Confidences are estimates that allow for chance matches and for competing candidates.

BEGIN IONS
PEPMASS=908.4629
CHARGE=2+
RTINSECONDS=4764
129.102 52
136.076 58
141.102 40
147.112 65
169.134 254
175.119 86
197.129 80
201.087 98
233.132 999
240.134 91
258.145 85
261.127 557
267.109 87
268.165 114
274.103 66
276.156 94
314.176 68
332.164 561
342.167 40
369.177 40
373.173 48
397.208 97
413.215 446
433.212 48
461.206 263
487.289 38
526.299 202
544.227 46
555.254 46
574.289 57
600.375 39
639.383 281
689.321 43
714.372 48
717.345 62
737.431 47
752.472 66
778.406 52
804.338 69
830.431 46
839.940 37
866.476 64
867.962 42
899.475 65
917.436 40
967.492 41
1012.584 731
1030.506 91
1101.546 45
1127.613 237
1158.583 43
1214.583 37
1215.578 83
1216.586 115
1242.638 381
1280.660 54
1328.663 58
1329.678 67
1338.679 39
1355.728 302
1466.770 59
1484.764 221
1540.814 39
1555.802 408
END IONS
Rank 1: M(ox)IAELDDPYILIHEK
Probability correct: 0.99
Runners-up: none
PTMs: oxidation on M1
Formula: C82H130N18O26S
Precursor error: -0.7 ppm
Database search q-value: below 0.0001
From protein: Chaperonin GroEL (groL, A0ABX6EJM1)
Position in protein: 211-225
Residues the ladder does not order: M1-I2, P8-Y9
Explained peaks: 129.102 y1-H2O+, 136.076 Imm-Y, 147.112 y1+, 197.129 b2-CH4SO+, 201.087 internal AE, 233.132 a2+, 258.145 y2-H2O+, 261.127 b2+, 267.109 internal HE, 268.165 b3-CH4SO+, 276.156 y2+, 332.164 b3+, 397.208 b4-CH4SO+, 413.215 y3+, 433.212 a4+, 461.206 b4+, 487.289 internal PYIL, 526.299 y4+, 574.289 b5+, 600.375 internal PYILI, 639.383 y5+, 689.321 b6+, 737.431 internal PYILIH, 752.472 y6+, 778.406 y13++, 804.338 b7+, 1012.584 y8+, 1127.613 y9+, 1242.638 y10+, 1355.728 y11+, 1484.764 y12+, 1555.802 y13+

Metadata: The sample material stems from Methylocystis hydrogenophila. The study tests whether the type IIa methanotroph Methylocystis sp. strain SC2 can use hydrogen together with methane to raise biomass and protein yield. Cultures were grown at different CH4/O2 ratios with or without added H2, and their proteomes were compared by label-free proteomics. The proteins were cleaved with trypsin. The data come from Q Exactive.